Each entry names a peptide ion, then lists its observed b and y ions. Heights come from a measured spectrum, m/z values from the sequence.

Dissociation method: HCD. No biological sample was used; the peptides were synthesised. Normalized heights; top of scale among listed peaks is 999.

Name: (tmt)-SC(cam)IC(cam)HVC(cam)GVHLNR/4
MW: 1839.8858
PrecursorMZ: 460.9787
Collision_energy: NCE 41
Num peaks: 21
175.119 859 y1
270.156 380 y4++
289.162 290 y2
317.202 310 b1
319.690 30 y5++
402.246 779 y3
428.216 110 y7++
444.207 500 b5++
477.233 999 b2
493.741 110 b6++
539.305 490 y4
573.756 90 b7++
590.317 539 b3
602.267 70 b8++
638.373 70 y5
695.395 250 y6
750.348 689 b4
855.425 430 y7
887.406 100 b5
954.494 190 y8
986.475 30 b6

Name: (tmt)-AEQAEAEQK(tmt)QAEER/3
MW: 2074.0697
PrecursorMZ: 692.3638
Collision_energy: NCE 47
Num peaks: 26
175.119 999 y1
301.207 529 b1
304.162 819 y2
430.250 619 b2
433.204 70 y3
495.283 20 y6++
504.241 130 y4
558.308 569 b3
559.312 140 y7++
623.833 10 y8++
629.346 340 b4
632.300 80 y5
659.352 30 y9++
722.396 40 b9++
723.873 10 y10++
758.388 370 b5
759.391 110 y11++
821.944 10 b11++
829.425 140 b6
950.986 10 b13++
958.468 100 b7
989.558 20 y6
1086.526 60 b8
1117.616 20 y7
1246.659 10 y8
1317.696 20 y9

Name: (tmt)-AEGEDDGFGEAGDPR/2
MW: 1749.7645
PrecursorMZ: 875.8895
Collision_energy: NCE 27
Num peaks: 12
175.119 20 y1
272.172 999 y2
301.207 10 b1
430.250 20 b2
515.257 10 y5
616.314 10 b4
731.341 40 b5
846.368 80 b6
905.411 30 y9
1020.438 10 y10
1236.522 10 b10
1479.607 220 b13

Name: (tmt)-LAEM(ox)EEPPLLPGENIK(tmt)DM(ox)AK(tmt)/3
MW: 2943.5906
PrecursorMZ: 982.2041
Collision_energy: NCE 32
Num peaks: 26
343.254 371 b1
376.276 200 y1
414.291 257 b2
447.313 86 y2
533.820 57 y5++
543.334 342 b3
590.362 86 y6++
594.348 228 y3
647.384 143 y7++
690.369 114 b4
709.375 86 y4
788.942 885 y10++
819.412 228 b5
845.484 171 y11++
948.455 999 b6
950.553 285 y13++
999.079 657 y14++
1045.507 86 b7
1063.600 57 y15++
1066.633 57 y5
1118.619 57 b16++
1176.132 86 b17++
1201.639 57 y17++
1255.644 86 b9
1368.728 228 b10
1576.877 143 y10

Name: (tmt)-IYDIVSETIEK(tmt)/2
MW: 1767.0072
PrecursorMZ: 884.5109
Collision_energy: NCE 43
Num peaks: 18
343.254 370 b1
376.276 310 y1
505.318 200 y2
506.318 150 b2
618.402 80 y3
621.345 999 b3
719.450 90 y4
734.429 230 b4
833.497 120 b5
848.493 40 y5
920.529 60 b6
935.525 100 y6
1034.593 50 y7
1049.572 50 b7
1147.677 30 y8
1150.619 30 b8
1262.704 20 y9
1425.767 20 y10

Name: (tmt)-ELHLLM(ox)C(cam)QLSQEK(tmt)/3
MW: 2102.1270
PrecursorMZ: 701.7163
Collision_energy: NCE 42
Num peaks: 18
305.182 999 b3++
359.213 330 b1
361.724 549 b4++
376.276 380 y1
418.266 200 b5++
472.297 569 b2
491.783 170 b6++
505.318 230 y2
571.799 20 b7++
609.356 759 b3
633.377 110 y3
635.828 10 b8++
720.409 300 y4
722.440 230 b4
833.493 90 y5
835.524 90 b5
961.552 20 y6
1121.582 20 y7

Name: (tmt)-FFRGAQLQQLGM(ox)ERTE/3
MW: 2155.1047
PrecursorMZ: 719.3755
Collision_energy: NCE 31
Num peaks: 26
148.060 70 y1
249.108 200 y2
340.708 160 b3++
369.218 40 b4++
377.239 70 b1
404.737 80 b5++
405.209 340 y3
426.200 30 y7++
468.766 260 b6++
490.229 20 y8++
524.307 30 b2
525.308 260 b7++
534.252 130 y4
589.338 649 b8++
653.367 999 b9++
709.909 649 b10++
738.309 350 y6
738.420 240 b11++
851.393 150 y7
876.459 140 b13++
890.444 30 y15++
936.525 30 b6
954.509 30 b14++
979.451 120 y8
1049.609 30 b7
1107.510 50 y9

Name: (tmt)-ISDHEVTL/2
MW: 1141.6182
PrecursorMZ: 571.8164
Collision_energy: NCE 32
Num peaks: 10
233.150 70 y2
341.690 330 b4++
343.254 10 b1
406.211 999 b5++
455.745 280 b6++
506.269 110 b7++
545.313 110 b3
682.372 70 b4
811.415 70 b5
910.483 20 b6

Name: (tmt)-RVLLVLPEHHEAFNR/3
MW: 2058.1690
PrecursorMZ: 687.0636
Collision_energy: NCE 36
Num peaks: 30
175.119 559 y1
243.174 20 b2++
289.162 70 y2
299.716 80 b3++
356.258 260 b4++
386.271 120 b1
387.188 480 y6++
405.792 539 b5++
436.230 80 y3
455.718 420 y7++
462.334 380 b6++
485.340 20 b2
507.267 579 y4
510.860 70 b7++
520.239 40 y8++
568.765 260 y9++
575.381 200 b8++
598.424 60 b3
636.310 809 y5
643.911 120 b9++
711.508 370 b4
773.369 999 y6
810.576 549 b5
910.428 290 y7
923.660 410 b6
1039.470 140 y8
1136.523 470 y9
1149.756 350 b8
1249.607 60 y10
1286.815 110 b9

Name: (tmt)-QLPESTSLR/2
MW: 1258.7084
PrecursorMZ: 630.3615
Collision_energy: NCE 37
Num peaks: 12
175.119 999 y1
288.203 50 y2
358.229 599 b1
471.313 420 b2
563.315 210 y5
697.408 190 b4
784.440 90 b5
789.410 519 y7
885.488 120 b6
902.494 310 y8
972.520 160 b7
1085.604 240 b8